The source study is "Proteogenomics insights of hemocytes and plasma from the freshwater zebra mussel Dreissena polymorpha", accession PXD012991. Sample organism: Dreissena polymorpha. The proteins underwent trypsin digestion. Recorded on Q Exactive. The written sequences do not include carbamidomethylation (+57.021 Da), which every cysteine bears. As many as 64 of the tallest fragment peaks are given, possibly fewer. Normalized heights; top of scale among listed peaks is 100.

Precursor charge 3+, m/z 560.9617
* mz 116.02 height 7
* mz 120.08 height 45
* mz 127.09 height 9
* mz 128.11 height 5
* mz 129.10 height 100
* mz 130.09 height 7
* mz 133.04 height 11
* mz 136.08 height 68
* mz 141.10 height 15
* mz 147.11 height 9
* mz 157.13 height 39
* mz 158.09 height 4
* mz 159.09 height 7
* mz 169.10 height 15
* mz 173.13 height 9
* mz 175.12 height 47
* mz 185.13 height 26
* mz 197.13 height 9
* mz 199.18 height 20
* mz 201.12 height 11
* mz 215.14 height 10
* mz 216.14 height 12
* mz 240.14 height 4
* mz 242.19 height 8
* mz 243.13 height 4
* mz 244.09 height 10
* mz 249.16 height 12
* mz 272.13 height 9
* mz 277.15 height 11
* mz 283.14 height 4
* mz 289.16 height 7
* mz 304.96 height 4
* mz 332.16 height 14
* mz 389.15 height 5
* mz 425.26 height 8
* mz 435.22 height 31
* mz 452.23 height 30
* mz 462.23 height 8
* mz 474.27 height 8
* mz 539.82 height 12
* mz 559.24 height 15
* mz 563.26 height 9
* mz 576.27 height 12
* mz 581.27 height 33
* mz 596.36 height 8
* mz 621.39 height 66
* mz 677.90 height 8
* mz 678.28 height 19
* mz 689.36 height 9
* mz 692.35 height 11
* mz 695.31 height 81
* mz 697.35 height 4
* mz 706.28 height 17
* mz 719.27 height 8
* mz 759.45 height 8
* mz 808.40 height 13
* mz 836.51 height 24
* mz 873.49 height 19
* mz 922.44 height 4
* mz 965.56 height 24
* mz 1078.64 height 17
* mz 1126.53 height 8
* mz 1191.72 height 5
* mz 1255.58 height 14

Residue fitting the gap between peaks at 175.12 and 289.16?
The residue matching the gap of 114.04 is asparagine (N), residue mass 114.04.

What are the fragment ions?
175.12,y1 +R
289.16,y2 +N
452.23,y3 +Y
581.27,y4 +E
695.31,y5 +N
808.40,y6 +I
922.44,y7 +N
1126.53,y9 +GF
1255.58,y10 +E
692.35,y11^2 +K
185.13,b2 +LA
759.45,b7
873.49,b8 +N
158.09,y1-17
272.13,y2-17
563.26,y4-18
678.28,y5-17
157.13,a2
242.19,int. IK
244.09,int. NE
462.23,int. KEGF
120.08,imm F
136.08,imm Y

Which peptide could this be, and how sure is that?
LAIKEGFNINEYNR 0.99

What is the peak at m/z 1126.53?
m/z 1126.53, ion y9, the last 9 residues (GFNINEYNR), charge 1+.

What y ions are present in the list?
y1, y2, y3, y4, y5, y6, y7, y9, y10 and y11.